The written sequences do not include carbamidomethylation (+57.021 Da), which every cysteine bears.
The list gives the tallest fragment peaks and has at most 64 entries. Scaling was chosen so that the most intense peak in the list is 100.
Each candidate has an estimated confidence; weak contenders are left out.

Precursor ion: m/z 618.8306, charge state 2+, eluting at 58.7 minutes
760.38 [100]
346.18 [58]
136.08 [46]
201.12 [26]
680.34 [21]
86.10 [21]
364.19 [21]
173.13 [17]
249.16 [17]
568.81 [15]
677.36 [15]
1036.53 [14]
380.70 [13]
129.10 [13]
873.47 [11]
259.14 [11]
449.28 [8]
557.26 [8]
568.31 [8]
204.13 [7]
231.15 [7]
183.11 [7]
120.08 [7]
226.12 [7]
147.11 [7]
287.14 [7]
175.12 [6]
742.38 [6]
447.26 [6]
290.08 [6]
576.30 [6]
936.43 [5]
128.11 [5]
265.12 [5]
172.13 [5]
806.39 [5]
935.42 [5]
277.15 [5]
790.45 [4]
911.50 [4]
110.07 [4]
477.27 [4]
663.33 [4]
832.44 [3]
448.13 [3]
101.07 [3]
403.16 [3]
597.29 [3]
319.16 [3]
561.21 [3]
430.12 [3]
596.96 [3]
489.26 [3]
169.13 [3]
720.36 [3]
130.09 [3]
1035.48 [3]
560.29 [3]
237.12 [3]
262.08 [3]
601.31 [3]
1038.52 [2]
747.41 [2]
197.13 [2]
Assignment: VTYIPSSGIDGK (confident, 99%)
Monoisotopic mass: 1235.6398 Da
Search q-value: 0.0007
Source protein: Nkb-3 (WBGene00089618, A0A2A6BG96)
Position in protein: 242-253
Measured neutral mass: 1235.647 Da
Interpreted peaks:
m/z 147.11: y1
m/z 204.13: y2
m/z 319.16: y3
m/z 489.26: y5
m/z 576.30: y6
m/z 663.33: y7
m/z 760.38: y8
m/z 380.70: y8(2+)
m/z 873.47: y9
m/z 1036.53: y10
m/z 201.12: b2
m/z 364.19: b3
m/z 477.27: b4
m/z 129.10: y1-H2O
m/z 130.09: y1-NH3
m/z 742.38: y8-H2O
m/z 560.29: y11-H2O(2+)
m/z 183.11: b2-H2O
m/z 346.18: b3-H2O
m/z 173.13: a2
m/z 449.28: a4
m/z 237.12: TY-CO internal
m/z 249.16: YI-CO internal
m/z 265.12: TY internal
m/z 277.15: YI internal
m/z 557.26: PSSGID internal
m/z 86.10: imm. L/I
m/z 136.08: imm. Y

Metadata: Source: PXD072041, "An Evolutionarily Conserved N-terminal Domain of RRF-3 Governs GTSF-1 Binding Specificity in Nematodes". Species listed for the study: Caenorhabditis briggsae and Pristionchus pacificus. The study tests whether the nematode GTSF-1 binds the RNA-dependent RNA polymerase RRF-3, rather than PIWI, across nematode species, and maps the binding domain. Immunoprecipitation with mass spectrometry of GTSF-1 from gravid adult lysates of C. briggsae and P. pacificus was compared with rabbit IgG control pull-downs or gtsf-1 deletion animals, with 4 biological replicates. Protein digestion was performed with trypsin. Fragmentation by HCD; spectra measured on Q Exactive Plus.